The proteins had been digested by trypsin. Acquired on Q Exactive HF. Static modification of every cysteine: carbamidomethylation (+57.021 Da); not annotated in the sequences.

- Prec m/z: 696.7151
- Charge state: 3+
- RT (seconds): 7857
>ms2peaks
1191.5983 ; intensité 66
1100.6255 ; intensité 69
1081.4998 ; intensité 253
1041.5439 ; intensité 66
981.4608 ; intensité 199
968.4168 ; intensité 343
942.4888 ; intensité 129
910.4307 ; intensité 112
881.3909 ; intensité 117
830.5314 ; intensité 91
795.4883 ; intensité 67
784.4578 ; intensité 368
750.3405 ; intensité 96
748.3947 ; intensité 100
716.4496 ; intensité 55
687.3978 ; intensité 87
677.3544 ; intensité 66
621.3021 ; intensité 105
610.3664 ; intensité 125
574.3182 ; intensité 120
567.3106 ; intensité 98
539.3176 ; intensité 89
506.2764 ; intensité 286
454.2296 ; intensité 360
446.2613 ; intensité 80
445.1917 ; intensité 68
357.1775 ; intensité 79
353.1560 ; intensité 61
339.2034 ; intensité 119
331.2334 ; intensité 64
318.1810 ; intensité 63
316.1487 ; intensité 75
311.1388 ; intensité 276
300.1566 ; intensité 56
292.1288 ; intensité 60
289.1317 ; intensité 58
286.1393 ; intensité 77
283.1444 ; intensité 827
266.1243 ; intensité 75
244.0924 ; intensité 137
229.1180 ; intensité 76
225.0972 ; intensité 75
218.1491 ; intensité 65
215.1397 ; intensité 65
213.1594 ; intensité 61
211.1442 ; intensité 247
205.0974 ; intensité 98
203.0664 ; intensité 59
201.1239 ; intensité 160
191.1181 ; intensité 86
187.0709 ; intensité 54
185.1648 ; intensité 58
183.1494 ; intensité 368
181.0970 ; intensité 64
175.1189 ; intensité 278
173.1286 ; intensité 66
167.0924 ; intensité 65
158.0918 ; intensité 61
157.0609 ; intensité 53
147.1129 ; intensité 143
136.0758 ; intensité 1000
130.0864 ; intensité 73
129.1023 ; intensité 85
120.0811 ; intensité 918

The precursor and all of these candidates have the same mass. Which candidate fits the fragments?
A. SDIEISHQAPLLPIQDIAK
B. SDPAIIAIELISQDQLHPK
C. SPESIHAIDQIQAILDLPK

A: SDIEISHQAPLLPIQDIAK.

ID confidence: almost certain
Interpreted peaks: y1-H2O (129.1023) | y1-NH3 (130.0864) | y1 (147.1129) | y2-NH3 (201.1239) | b2 (203.0664) | y2 (218.1491) | b3 (316.1487) | y3 (331.2334) | b4 (445.1917) | y4 (446.2613) | y5 (574.3182) | y6 (687.3978) | y7 (784.4578) | b8 (910.4307) | b9 (981.4608) | b11 (1191.5983)